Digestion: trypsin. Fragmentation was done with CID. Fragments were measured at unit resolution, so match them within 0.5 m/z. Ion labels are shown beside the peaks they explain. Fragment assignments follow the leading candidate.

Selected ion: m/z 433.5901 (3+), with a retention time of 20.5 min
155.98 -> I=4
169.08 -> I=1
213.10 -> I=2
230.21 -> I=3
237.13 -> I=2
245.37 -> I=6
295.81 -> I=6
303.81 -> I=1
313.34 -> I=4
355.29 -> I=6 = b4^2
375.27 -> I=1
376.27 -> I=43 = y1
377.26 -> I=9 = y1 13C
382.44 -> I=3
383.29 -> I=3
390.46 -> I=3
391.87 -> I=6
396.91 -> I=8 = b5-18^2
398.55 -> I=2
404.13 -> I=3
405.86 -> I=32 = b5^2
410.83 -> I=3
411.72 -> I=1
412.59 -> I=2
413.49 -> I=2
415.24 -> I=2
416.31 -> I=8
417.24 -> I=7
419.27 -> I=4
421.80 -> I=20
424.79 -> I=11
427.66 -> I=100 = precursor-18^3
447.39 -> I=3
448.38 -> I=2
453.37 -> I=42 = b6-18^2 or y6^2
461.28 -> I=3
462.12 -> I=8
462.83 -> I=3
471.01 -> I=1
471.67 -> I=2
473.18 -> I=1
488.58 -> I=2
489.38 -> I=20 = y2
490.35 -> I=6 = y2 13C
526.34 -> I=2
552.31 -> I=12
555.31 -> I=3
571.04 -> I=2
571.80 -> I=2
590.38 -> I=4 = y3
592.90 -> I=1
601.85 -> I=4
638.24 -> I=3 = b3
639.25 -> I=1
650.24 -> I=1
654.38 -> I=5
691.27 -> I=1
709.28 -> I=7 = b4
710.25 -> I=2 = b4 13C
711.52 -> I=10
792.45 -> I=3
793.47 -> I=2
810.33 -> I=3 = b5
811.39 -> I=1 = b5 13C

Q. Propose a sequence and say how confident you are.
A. [+229.1629]-YMNATLK[+229.1629]
Posterior probability: 0.95

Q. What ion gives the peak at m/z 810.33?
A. That peak, m/z 810.33, is b5: the first 5 residues (YMNAT), charge 1+.

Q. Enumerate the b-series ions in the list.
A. b3, b4 and b5.

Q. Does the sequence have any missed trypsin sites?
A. Zero missed sites.

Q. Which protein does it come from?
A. BAR/IMD domain-containing adapter protein 2-like 1 (BAIAP2L1, Q9UHR4), residues 114 to 120.